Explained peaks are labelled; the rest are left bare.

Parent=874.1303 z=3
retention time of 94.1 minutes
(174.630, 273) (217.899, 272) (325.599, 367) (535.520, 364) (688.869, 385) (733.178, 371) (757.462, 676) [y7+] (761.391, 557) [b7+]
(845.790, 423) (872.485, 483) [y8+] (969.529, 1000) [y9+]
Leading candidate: PHQAVLDPTGEFLVFPDLGADLLR
ID confidence: 60%
Measured neutral mass: 2619.369 Da

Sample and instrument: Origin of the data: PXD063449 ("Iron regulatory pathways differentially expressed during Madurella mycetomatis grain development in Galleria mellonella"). The sample material stems from Madurella mycetomatis. The sample: strain: MM55; material: mycelia; treatment: iron limitation; time: 7 days; medium: iron-deplete yeast nitrogen base with glucose and glutamine, pH 6.5; extract: SDS lysate, FASP tryptic digest. Proteolytic enzyme: trypsin. Mass spectrometer Q Exactive, fragmentation HCD.